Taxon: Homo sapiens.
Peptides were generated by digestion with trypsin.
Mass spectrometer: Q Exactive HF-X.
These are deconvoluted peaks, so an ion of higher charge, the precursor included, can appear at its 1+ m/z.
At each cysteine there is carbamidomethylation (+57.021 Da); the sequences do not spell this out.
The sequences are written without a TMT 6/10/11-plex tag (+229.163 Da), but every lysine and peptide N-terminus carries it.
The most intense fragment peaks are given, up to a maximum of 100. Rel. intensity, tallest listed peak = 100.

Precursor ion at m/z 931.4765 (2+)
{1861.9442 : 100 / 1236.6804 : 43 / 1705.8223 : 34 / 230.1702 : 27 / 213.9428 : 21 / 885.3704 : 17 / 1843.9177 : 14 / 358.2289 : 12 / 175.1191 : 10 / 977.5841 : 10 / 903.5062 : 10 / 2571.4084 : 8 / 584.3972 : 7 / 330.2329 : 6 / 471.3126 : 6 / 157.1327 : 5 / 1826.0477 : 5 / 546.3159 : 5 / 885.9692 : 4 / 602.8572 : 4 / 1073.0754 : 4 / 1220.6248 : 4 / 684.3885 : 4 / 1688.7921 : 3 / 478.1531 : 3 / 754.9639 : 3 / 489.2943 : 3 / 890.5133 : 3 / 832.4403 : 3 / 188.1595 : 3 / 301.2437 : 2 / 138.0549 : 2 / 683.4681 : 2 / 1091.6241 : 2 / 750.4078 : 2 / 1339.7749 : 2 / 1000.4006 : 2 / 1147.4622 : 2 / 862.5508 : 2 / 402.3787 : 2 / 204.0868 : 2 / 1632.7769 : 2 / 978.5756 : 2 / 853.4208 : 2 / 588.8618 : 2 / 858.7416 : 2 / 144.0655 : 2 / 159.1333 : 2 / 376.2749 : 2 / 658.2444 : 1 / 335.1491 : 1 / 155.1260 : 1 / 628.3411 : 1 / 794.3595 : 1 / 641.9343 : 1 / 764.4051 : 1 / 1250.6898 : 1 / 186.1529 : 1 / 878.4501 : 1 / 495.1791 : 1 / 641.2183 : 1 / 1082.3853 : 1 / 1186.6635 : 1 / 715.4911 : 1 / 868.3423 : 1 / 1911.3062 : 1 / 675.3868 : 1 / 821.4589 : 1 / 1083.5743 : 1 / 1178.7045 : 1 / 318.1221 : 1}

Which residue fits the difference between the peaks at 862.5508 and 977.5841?
They sit 115.0333 apart, and that matches aspartate (D) (residue mass 115.0269).

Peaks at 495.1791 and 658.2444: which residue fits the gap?
Here the gap is 163.0653, a match for tyrosine (Y) with its residue mass of 163.0633.

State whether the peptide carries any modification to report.
The answer is no.

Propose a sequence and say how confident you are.
QKFDNLYCCR
Match probability: 99%

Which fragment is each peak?
175.12  y1
230.17  cleaved tag
318.12  y2-NH3
330.23  a1
335.15  y2
358.23  b1
478.15  y3-NH3
495.18  y3
546.32  b5++
602.86  b6++
641.22  y4-NH3
658.24  y4
675.39  b7-H2O++
684.39  b7++
715.49  b2
764.41  b8++
862.55  b3
868.34  y6-NH3
885.37  y6
977.58  b4
1000.40  y7
1091.62  b5
1147.46  y8
1861.94  precursor

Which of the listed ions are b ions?
b1, b2, b3, b4, b5, b6, b7 and b8.

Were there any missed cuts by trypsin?
1 skipped, after K2.

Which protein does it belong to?
S-adenosylhomocysteine hydrolase-like protein 1 (AHCYL1, O43865), residues 285 to 294; number of other genes with the same peptide: 1.

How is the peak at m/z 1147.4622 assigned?
The m/z 1147.4622 peak is y8, meaning the last 8 residues (FDNLYCCR), charge 1+.